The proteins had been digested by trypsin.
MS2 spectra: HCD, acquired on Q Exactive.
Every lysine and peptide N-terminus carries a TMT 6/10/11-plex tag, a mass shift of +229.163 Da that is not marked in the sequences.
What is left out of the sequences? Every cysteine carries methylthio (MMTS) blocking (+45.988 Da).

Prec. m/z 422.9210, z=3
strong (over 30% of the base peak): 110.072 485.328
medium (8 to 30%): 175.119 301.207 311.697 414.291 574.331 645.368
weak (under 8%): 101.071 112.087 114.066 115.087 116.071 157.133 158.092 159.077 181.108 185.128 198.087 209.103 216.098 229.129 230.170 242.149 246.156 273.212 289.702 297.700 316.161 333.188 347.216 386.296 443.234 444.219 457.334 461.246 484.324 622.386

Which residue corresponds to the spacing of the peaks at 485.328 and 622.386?
The difference is 137.058, which corresponds to histidine (H), residue mass 137.059.

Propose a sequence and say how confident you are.
- ALAHALQSAR, very high, 99%

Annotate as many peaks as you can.
  175.119 y1 +R
  246.156 y2 +A
  333.188 y3 +S
  461.246 y4 +Q
  574.331 y5 +L
  645.368 y6 +A
  301.207 b1 +A
  414.291 b2 +L
  485.328 b3 +A
  622.386 b4 +H
  311.697 b4++
  347.216 b5++ +A
  158.092 y1-NH3
  229.129 y2-NH3
  316.161 y3-NH3
  443.234 y4-H2O
  444.219 y4-NH3
  273.212 a1
  386.296 a2
  457.334 a3
  157.133 internal-LA-CO
  159.077 internal-SA
  181.108 internal-AH-CO
  185.128 internal-LA
  198.087 internal-QS-H2O
  209.103 internal-AH
  216.098 internal-QS
  242.149 internal-LQ
  101.071 Q immonium
  110.072 H immonium
  112.087 R-NH3 immonium
  230.170 intact tag

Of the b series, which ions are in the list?
b1, b2, b3, b4 and b5.

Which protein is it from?
Myosin-4 (MYH4, Q28641), residues 1331 to 1340 (other genes whose proteins hold it: 3).

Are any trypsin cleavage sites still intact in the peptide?
No missed sites.

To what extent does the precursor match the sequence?
A theoretical m/z of 422.9208 puts the error at +0.4 ppm.